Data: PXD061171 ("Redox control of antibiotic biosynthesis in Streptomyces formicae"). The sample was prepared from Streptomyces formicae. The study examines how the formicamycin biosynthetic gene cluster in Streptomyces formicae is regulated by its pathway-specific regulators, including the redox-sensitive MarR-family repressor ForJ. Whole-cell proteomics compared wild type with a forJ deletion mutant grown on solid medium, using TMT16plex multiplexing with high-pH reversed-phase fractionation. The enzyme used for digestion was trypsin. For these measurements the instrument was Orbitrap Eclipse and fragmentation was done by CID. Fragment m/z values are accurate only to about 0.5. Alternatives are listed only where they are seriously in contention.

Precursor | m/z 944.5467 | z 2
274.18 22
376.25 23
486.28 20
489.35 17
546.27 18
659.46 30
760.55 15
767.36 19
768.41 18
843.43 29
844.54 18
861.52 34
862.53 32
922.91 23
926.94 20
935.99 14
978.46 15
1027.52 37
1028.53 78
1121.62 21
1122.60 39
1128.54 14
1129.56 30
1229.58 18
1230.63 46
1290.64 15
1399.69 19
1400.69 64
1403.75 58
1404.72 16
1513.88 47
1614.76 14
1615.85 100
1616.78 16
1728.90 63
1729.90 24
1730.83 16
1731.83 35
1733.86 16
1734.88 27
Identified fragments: 274.18 (y2); 486.28 (y4); 767.36 (y7); 1027.52 (y9); 1128.54 (y10); 1229.58 (y11); 1399.69 (y13); 376.25 (b1); 489.35 (b2); 546.27 (b3); 659.46 (b4); 760.55 (b5); 861.52 (b6); 1121.62 (b8); 1614.76 (b13); 843.43 (b6-H2O); 844.54 (b6-H2O M+1)
First choice: (tmtpro)-ALGLTTPYPALPDVR
Conf.: secure, 99%
Other candidates: -
Chemical formula: C81[13C]7H143N19[15N]2O24; Backbone bonds with an ion: 9 of 14; Taxon: Streptomyces formicae; Precursor neutral mass: 1887.079 Da; Residues the ladder does not order: P7-Y8, P9-L11, P12-D13, V14-R15